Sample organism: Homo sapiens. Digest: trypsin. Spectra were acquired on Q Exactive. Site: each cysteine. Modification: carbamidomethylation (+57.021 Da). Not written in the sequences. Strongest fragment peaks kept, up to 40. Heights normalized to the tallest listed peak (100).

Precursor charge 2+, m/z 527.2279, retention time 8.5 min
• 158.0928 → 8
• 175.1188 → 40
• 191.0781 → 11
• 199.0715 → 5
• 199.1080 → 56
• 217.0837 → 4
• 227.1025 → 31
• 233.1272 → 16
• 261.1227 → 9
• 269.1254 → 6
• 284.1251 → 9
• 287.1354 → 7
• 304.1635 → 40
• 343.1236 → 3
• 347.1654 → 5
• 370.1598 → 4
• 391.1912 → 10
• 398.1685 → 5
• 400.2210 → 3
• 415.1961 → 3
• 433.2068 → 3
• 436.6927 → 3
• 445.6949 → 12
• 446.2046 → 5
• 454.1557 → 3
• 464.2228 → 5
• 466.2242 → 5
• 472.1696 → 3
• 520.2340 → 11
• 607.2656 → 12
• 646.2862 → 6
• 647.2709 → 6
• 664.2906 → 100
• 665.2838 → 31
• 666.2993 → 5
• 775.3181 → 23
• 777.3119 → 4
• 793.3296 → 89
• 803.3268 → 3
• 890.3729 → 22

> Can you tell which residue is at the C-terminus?
R, arginine.

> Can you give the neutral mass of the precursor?
The m/z less the proton mass (1.00728), all multiplied by 2, is 1052.441 Da.

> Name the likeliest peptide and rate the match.
#1 YPEGSSEER (confident, 99%)

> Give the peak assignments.
y1-NH3 158.0928
y1 175.1188
int(PE-CO) 199.1080
int(PE) 227.1025
a2 233.1272
b2 261.1227
int(PEG) 284.1251
y2-NH3 287.1354
y2 304.1635
y3-H2O 415.1961
y3 433.2068
y8-H2O^2 436.6927
y8^2 445.6949
y4 520.2340
y5 607.2656
y6 664.2906
y7-H2O 775.3181
y7 793.3296
y8 890.3729

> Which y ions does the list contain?
y1, y2, y3, y4, y5, y6, y7 and y8.

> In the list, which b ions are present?
b2.